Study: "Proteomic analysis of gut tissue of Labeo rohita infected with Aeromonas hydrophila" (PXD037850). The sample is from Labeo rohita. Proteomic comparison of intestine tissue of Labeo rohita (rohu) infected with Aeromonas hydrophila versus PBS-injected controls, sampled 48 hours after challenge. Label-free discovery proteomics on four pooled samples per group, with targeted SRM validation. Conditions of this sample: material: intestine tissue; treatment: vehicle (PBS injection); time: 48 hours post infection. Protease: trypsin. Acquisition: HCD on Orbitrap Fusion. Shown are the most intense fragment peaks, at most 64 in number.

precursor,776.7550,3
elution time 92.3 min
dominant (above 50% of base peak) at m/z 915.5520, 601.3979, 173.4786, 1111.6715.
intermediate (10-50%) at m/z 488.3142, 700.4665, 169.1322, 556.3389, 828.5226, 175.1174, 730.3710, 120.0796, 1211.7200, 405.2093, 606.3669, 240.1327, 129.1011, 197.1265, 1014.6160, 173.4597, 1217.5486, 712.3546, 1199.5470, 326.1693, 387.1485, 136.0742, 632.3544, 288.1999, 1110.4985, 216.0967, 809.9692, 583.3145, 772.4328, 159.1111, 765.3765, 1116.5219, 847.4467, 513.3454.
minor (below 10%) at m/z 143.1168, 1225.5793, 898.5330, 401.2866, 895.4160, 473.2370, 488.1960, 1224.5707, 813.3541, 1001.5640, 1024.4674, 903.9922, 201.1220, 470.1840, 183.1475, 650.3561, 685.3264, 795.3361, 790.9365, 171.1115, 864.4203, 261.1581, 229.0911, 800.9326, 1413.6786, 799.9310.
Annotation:
- 175.1174: y1
- 288.1999: y2
- 401.2866: y3
- 488.3142: y4
- 601.3979: y5
- 700.4665: y6
- 828.5226: y7
- 915.5520: y8
- 1014.6160: y9
- 1111.6715: y10
- 556.3389: y10++
- 799.9310: y15++
- 405.2093: b3
- 730.3710: b6
- 1217.5486: b11
- 1413.6786: b13
- 864.4203: b16++
- 898.5330: y8-NH3
- 790.9365: y15-H2O++
- 240.1327: b2-H2O
- 583.3145: b5-H2O
- 712.3546: b6-H2O
- 1199.5470: b11-H2O
- 169.1322: int. PV-CO
- 197.1265: int. PV
- 201.1220: int. LS
- 216.0967: int. SQ
- 326.1693: int. PVE
- 387.1485: int. PSSD
- 473.2370: int. FPVE
- 488.1960: int. PSSDT
- 120.0796: imm. F
Candidates, best first:
1. EKFPVEPSSDTPVSQVLSLIR - 99%
Precursor mass error: +2.5 ppm
Share of listed intensity explained: 67%
Backbone bonds with an ion: 12 of 20
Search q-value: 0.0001
Protein: Lipase maturation factor (H4Q32_021820, A0ABQ8MSD2)
Organism: Labeo rohita